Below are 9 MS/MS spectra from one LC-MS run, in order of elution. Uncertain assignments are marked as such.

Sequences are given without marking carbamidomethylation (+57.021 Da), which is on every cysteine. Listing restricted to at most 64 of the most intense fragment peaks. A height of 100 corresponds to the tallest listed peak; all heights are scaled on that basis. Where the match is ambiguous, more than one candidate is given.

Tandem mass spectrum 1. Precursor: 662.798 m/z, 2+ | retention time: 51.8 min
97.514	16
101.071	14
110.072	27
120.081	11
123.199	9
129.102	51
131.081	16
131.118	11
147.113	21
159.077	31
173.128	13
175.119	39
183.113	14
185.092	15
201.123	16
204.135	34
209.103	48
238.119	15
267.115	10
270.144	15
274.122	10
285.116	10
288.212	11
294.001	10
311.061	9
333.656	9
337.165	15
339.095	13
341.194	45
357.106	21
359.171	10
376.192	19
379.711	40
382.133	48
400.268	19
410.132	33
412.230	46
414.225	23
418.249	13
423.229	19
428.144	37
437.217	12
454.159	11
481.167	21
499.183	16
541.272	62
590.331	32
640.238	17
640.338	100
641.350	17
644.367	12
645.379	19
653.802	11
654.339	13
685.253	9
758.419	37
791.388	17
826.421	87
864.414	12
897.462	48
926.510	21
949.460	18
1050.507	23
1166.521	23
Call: unassigned

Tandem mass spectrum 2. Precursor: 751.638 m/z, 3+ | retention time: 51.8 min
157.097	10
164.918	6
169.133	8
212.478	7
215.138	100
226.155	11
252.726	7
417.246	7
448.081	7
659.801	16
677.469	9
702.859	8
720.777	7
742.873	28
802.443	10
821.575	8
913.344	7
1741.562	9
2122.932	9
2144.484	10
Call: no peptide assigned

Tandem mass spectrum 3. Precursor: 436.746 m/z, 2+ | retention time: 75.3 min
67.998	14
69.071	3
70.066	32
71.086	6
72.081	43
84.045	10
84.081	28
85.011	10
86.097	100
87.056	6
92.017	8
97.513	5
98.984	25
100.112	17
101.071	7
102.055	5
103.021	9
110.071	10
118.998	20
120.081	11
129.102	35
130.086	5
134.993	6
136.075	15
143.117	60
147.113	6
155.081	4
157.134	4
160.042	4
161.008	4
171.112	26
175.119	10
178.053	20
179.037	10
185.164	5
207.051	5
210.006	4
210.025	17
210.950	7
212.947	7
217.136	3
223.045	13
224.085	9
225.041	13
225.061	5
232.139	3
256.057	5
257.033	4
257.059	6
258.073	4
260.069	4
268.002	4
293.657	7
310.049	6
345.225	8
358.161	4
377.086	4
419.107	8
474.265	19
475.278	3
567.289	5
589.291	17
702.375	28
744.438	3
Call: unassigned

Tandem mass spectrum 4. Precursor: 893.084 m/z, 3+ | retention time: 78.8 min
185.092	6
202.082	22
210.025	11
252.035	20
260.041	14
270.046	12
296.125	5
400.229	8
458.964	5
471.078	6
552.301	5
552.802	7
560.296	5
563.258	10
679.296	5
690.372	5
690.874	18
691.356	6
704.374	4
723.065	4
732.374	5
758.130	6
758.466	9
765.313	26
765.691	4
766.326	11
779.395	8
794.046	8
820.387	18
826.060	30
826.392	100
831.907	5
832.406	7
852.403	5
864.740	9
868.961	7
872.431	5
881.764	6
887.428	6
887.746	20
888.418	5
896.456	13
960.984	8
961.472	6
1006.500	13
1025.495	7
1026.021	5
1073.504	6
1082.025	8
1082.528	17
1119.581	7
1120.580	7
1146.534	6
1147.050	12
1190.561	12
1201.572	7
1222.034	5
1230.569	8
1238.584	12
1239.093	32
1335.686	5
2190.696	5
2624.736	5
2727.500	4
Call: SNPSENEEKEAQSQLIKSDEMQR - 90%
Matched intensity: 32%; Protein match: DnaJ homolog subfamily C member 3 (DNAJC3, Q13217); Location: 134-156
Identified fragments: 563.258 y(4); 765.313 y(6); 1006.500 y(8); 1119.581 y(9); 560.296 y(9)(2+); 831.907 y(14)(2+); 1082.025 y(18)(2+); 1146.534 y(19)(2+); 1238.584 y(21)(2+); 826.060 y(21)(3+); 202.082 b(2); 887.428 y(15)-NH3(2+); 1073.504 y(18)-NH3(2+); 832.406 y(14)(2+)+i; 1082.528 y(18)(2+)+i; 1120.580 y(9)+i; 1239.093 y(21)(2+)+i

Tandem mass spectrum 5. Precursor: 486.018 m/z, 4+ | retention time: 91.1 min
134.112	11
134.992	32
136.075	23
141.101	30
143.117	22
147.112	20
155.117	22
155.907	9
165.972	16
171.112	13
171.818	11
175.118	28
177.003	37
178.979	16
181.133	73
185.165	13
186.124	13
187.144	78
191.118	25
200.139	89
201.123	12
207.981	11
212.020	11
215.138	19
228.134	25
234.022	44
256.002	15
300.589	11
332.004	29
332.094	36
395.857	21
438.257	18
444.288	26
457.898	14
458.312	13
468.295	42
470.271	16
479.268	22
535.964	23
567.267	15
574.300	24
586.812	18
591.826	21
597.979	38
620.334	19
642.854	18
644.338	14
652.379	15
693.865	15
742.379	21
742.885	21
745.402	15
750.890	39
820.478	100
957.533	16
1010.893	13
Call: not identified

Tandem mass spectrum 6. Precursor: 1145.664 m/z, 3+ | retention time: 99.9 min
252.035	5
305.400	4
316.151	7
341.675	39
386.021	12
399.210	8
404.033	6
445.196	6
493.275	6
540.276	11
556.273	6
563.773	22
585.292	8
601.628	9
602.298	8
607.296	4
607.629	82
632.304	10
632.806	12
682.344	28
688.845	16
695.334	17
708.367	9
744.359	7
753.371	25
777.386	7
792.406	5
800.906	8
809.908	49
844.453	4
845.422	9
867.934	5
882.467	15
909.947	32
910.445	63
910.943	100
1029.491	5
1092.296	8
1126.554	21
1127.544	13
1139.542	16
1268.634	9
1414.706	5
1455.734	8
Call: none found

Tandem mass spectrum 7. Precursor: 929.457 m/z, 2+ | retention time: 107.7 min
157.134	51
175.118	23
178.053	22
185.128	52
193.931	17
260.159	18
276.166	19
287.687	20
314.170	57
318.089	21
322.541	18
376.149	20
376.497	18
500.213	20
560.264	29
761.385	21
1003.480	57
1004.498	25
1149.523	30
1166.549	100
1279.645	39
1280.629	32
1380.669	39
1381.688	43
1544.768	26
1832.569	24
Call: unassigned

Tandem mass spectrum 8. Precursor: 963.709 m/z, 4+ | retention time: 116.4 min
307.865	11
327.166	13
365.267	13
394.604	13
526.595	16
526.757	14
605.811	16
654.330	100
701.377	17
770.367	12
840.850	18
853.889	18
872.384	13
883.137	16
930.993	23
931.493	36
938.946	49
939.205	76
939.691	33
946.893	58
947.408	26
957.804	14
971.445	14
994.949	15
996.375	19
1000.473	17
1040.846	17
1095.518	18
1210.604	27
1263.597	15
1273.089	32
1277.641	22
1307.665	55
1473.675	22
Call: unknown

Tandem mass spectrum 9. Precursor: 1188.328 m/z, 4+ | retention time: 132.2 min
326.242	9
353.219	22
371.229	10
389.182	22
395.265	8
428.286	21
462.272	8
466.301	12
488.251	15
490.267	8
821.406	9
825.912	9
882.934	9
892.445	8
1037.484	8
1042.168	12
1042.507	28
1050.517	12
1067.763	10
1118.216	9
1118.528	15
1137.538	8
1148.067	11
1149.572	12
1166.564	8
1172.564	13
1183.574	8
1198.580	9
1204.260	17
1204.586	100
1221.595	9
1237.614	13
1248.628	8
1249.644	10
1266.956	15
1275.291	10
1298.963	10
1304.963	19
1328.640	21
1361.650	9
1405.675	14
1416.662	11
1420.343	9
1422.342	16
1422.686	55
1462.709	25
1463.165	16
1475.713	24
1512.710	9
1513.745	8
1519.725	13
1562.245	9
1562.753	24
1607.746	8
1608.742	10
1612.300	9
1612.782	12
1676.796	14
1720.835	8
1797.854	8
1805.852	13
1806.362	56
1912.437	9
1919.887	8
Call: unknown

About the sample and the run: Organisms in this study: Homo sapiens and Mus musculus. Protease used: trypsin. Instrument | Q Exactive.